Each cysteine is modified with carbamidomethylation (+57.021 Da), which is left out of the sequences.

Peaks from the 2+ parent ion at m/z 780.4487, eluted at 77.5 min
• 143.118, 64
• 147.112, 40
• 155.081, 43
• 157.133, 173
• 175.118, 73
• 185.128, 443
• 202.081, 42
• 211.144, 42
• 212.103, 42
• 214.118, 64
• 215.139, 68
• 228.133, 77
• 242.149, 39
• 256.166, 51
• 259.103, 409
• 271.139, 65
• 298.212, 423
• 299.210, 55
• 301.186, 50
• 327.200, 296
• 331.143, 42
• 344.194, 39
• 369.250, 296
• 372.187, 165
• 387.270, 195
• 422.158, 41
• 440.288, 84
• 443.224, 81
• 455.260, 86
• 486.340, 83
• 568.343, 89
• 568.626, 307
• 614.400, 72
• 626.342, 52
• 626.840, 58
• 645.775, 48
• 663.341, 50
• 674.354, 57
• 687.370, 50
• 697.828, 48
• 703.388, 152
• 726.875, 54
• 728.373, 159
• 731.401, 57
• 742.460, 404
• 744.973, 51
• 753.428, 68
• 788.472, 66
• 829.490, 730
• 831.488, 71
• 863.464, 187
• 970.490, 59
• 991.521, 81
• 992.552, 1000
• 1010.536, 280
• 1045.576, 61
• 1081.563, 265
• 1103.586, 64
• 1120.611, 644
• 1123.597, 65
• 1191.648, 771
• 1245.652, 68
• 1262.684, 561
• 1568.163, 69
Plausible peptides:
1. ALIAAQYSGAQVRVL (0.99)
PTMs: none
Molecular formula: C70H118N20O20
Precursor error: -0.2 ppm
Protein match: Elongation factor 1-gamma (EEF1G, P26641)
Position in protein: 18-32
Order not fixed by the main ion series: A1-L2, G9-A10, R13-L15
Explained peaks:
* 992.552 = y9
* 1191.648 = y11
* 829.490 = y8
* 1120.611 = y10
* 1262.684 = y12
* 185.128 = b2
* 298.212 = b3
* 742.460 = y7
* 369.250 = b4
* 387.270 = y3
* 157.133 = a2
* 568.343 = b6
* 440.288 = b5
* 486.340 = y4
* 228.133 = int QV
* 614.400 = y5
* 1245.652 = y12-NH3
* 271.139 = int AAQ
* 1103.586 = y10-NH3
* 731.401 = b7
* 256.166 = int IAA

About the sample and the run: Sampled organism(s): Homo sapiens. Experimental condition: strain: NB4; material: cells; medium: RPMI-1640; method: label-free nanoLC-MS/MS, Q Exactive, Top10 HCD. The peptide ions were fragmented by HCD.